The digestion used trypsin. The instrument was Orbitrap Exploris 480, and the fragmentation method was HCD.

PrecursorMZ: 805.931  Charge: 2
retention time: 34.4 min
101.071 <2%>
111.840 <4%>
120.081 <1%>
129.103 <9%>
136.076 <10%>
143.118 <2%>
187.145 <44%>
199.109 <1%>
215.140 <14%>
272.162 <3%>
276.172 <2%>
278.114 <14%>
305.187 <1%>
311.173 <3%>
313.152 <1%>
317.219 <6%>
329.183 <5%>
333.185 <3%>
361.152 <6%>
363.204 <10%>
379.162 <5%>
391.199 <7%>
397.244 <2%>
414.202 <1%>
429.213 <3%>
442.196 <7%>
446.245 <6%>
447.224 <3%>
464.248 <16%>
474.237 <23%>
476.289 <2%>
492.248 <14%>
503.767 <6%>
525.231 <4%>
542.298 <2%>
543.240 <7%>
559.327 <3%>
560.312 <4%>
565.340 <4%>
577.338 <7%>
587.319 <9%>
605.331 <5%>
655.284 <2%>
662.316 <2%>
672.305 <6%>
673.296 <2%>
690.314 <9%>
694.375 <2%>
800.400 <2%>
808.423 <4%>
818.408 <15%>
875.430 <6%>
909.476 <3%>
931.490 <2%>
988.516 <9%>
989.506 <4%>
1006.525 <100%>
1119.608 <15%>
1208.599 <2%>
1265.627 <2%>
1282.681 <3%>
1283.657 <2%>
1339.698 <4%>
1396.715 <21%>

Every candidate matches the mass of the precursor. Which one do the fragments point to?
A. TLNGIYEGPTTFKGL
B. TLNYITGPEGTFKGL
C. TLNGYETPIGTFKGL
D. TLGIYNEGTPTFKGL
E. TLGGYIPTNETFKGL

Candidate E. A count of matched b and y ions gives 6 for A, 13 for B, 7 for C, 6 for D and 17 for E.

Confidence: 99%
Interpreted peaks: immonium F at 120.081, immonium Y at 136.076, a2 at 187.145, internal PT at 199.109, b2 at 215.140, b3 at 272.162, internal FK at 276.172, internal GGY at 278.114, b4-18 at 311.173, internal PTN at 313.152, y3 at 317.219, b4 at 329.183, internal LGGY at 391.199, internal PTNE at 442.196, b5-18 at 474.237, b5 at 492.248, y9^2 at 503.767, internal PTNET at 543.240, y10^2 at 560.312, y5 at 565.340, a6 at 577.338, b6-18 at 587.319, b6 at 605.331, internal PTNETF at 690.314, y6 at 694.375, y7 at 808.423, y8 at 909.476, y9-18 at 988.516, y9-17 at 989.506, y9 at 1006.525, y10 at 1119.608, y11 at 1282.681, y12 at 1339.698, y13 at 1396.715